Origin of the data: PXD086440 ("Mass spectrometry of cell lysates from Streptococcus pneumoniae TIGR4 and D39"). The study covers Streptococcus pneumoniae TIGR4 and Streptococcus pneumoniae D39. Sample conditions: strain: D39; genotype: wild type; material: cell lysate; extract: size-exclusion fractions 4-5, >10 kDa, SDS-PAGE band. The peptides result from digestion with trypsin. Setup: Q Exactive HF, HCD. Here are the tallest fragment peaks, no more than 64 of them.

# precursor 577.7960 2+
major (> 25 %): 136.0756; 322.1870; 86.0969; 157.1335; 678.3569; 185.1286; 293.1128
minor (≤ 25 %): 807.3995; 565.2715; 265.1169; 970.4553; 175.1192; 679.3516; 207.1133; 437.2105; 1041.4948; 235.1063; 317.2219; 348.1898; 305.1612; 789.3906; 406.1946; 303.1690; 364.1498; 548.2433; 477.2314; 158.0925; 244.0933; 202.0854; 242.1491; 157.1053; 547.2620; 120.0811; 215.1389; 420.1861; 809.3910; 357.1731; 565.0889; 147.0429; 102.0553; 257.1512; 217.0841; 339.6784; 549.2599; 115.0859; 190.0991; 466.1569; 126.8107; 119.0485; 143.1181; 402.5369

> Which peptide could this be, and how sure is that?
LAYEIQDFR
Assignment confidence: almost certain
Other possibilities: none found

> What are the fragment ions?
mz,ion
86.0969,imm(L/I)
102.0553,imm(E)
120.0811,imm(F)
136.0756,imm(Y)
157.1335,a2
158.0925,y1-NH3
175.1192,y1
185.1286,b2
207.1133,internal AY-CO
235.1063,internal AY
242.1491,internal IQ
244.0933,internal QD
265.1169,internal YE-CO
293.1128,internal YE
305.1612,y2-NH3
322.1870,y2
339.6784,y5++
348.1898,b3
357.1731,internal IQD
364.1498,internal AYE
406.1946,internal YEI
420.1861,y3-NH3
437.2105,y3
477.2314,b4
547.2620,y4-H2O
548.2433,y4-NH3
565.2715,y4
678.3569,y5
789.3906,y6-H2O
807.3995,y6
970.4553,y7
1041.4948,y8

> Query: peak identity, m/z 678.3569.
The signal at m/z 678.3569 is annotated y5: the last 5 residues (IQDFR), charge 1+.

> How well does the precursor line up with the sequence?
A theoretical m/z of 577.7957 puts the error at +0.6 ppm.

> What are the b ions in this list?
b2, b3 and b4.

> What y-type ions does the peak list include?
y1, y2, y3, y4, y5, y6, y7 and y8.